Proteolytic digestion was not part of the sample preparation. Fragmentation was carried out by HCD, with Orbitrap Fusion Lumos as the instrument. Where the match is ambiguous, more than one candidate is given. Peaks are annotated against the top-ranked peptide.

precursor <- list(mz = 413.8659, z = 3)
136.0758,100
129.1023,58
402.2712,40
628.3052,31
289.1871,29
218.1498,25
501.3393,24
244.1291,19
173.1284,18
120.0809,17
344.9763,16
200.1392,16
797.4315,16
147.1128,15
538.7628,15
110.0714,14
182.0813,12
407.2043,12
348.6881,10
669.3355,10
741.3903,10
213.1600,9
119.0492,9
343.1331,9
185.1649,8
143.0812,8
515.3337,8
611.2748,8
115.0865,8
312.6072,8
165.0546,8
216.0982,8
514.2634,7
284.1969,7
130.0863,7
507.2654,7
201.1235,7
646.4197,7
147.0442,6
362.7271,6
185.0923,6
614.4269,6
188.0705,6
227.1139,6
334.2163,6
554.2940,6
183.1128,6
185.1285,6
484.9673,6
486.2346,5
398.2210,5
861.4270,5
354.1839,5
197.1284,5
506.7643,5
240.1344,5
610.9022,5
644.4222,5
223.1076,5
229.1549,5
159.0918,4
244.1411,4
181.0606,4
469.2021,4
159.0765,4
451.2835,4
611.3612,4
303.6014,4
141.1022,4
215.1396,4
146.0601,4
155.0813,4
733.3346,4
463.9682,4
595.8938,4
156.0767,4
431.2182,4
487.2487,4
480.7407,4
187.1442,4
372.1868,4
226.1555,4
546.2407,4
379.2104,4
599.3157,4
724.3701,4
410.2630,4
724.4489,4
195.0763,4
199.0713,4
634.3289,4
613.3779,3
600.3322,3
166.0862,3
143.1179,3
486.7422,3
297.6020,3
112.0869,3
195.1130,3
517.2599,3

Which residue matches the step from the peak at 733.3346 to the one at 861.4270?
The two peaks differ by 128.0924; this matches lysine (K), residue mass 128.0950.

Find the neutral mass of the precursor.
1238.576 Da [(m/z − 1.00728) × 3].

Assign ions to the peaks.
y1 (182.0813); y5 (733.3346); y6 (861.4270); y6^2 (431.2182); y8^2 (538.7628); y5-64 (669.3355); y6-64 (797.4315); y8-64^2 (506.7643); a2 (223.1076); immonium R-17 (112.0869); immonium F (120.0809); immonium Y (136.0758)

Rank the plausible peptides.
YSQKM(ox)RFTY
Conf.: 95%
Could also be: none close
Likely co-fragmented peptide: AAKDGANIVIAAK [z=3] - b2 (143.0812); y1 (147.1128); y2 (218.1498); y3 (289.1871); y4 (402.2712); y5 (501.3393); b6 (514.2634); y6 (614.4269); b7 (628.3052); b8 (741.3903)